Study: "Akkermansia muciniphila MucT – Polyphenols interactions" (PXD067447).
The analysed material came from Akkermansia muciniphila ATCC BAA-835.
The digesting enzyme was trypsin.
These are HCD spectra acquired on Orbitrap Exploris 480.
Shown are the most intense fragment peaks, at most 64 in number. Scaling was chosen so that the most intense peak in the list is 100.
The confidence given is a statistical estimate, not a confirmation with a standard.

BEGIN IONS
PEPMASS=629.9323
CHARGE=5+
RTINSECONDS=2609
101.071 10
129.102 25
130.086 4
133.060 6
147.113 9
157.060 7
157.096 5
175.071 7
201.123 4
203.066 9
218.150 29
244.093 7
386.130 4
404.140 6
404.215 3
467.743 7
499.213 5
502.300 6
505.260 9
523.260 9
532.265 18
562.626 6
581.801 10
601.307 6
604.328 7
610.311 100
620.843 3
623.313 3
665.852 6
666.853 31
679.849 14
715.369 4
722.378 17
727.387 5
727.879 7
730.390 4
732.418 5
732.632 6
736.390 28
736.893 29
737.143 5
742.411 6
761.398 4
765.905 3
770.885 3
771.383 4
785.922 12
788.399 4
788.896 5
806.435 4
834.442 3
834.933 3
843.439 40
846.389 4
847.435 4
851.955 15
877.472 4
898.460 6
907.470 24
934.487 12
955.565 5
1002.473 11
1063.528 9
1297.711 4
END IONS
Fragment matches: Imm-Q = 101.071, y1-H2O = 129.102, y1-NH3 = 130.086, y1 = 147.113, int. GV = 157.096, a2 = 175.071, y2-NH3 = 201.123, b2 = 203.066, y2 = 218.150, int. DQ = 244.093, b4-H2O = 386.130, b4 = 404.140, y4 = 404.215, y9²⁺ = 467.743, b5-H2O = 499.213, y5 = 505.260, y10-H2O²⁺ = 523.260, y10²⁺ = 532.265, b15³⁺ = 562.626, y11²⁺ = 581.801, y12-H2O²⁺ = 601.307, y6 = 604.328, y12²⁺ = 610.311, b11²⁺ = 623.313, y13²⁺ = 666.853, b12²⁺ = 679.849, y14-NH3²⁺ = 722.378, b13-H2O²⁺ = 727.387, b13-NH3²⁺ = 727.879, y7 = 732.418, b13²⁺ = 736.390, b13²⁺ M+1 = 736.893, b14²⁺ = 785.922, y15²⁺ = 788.399, y15²⁺ M+1 = 788.896, b15-H2O²⁺ = 834.442, b15-NH3²⁺ = 834.933, b15²⁺ = 843.439, b16-H2O²⁺ = 898.460, b16²⁺ = 907.470, y9 = 934.487, b9 = 1002.473, y10 = 1063.528
Likeliest peptide: SDNSIEEKVRSIIVDQLGVESDKVTADAK
Est. probability: 99%
Also possible: none
Calculated monoisotopic mass: 3144.6150 Da
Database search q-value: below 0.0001
Protein match: Acyl carrier protein (acpP, B2UQS2)
Observed mass: 3144.625 Da